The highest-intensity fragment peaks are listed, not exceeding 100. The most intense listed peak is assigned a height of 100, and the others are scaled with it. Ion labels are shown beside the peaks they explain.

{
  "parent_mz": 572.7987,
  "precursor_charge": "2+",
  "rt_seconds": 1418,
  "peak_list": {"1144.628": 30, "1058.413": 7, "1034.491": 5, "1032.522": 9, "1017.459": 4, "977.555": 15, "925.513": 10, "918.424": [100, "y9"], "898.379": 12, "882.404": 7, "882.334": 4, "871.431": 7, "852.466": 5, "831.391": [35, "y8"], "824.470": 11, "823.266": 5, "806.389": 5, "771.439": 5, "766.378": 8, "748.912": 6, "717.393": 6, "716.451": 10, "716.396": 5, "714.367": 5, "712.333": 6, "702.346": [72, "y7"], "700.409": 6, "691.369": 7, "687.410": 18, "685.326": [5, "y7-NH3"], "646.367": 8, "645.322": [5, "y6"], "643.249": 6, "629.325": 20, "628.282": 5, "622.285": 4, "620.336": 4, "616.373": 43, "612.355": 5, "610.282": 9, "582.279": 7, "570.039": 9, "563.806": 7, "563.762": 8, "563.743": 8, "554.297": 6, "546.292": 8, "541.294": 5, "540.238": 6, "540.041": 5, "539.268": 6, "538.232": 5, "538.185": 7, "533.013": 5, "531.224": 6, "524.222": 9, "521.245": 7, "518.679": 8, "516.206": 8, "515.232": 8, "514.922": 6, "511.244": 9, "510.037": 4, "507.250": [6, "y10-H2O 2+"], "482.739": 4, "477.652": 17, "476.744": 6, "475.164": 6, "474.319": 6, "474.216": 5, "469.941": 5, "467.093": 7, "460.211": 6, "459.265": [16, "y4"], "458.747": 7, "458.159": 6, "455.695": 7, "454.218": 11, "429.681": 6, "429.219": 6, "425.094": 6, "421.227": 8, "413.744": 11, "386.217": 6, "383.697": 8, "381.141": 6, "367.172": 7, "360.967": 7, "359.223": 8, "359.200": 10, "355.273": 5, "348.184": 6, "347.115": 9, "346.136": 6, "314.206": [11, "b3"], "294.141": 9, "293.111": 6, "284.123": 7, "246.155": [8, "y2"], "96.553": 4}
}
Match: LLSEGADVNAR (confidence 99%)
Chemical formula: C47H81N15O18
Precursor mass error: -4.8 ppm
Share of listed intensity explained: 27%
Backbone bonds with an ion: 6 of 10
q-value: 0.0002

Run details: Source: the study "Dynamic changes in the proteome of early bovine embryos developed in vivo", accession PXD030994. Biological source: Bos taurus. Proteins were subjected to digestion with trypsin. The mass spectrometer used for acquisition was timsTOF Pro.